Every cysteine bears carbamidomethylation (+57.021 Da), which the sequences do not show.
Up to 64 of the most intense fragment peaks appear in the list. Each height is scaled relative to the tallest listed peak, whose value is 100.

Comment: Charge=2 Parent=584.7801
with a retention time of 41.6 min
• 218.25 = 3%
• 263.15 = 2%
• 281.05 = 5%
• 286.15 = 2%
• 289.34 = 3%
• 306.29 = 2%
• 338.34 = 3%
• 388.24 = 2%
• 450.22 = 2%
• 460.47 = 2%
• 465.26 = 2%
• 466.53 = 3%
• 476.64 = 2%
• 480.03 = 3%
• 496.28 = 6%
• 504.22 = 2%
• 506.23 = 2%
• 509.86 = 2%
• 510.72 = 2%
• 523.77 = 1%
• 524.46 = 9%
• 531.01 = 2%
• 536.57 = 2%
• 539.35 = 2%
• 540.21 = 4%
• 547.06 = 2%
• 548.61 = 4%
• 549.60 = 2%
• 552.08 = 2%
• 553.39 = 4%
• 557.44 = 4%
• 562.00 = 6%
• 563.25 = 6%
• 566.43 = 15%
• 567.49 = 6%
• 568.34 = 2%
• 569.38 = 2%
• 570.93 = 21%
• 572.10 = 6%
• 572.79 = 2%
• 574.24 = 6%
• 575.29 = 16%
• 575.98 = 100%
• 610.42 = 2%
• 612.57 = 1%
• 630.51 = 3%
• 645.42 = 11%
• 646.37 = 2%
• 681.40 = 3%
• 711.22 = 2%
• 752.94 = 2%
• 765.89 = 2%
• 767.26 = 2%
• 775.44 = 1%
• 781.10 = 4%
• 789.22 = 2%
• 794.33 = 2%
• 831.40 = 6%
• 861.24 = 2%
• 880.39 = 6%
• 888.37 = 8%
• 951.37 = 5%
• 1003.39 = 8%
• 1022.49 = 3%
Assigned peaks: y2 at 218.25 | b2-H2O at 263.15 | b2 at 281.05 | a4 at 496.28 | b4-H2O at 506.23 | b4 at 524.46 | y5 at 574.24 | parent-H2O++ at 575.98 | y6 at 645.42 | y6 M+1 at 646.37 | y7 at 831.40 | b7 at 880.39 | y8 at 888.37 | b8 at 951.37 | y9 at 1003.39 | b9 at 1022.49
Top candidate: [Formyl]-HDGWAWVAAK (good, 85%)
Share of listed intensity explained: 52%
Residues whose order the peaks leave open: W6-V7

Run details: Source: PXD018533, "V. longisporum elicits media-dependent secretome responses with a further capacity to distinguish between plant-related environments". The biological source of the sample is Verticillium longisporum. Proteolysis was carried out with trypsin. Instrument: LTQ Orbitrap Velos, CID. Fragment masses are of low resolution, good to about 0.5 m/z.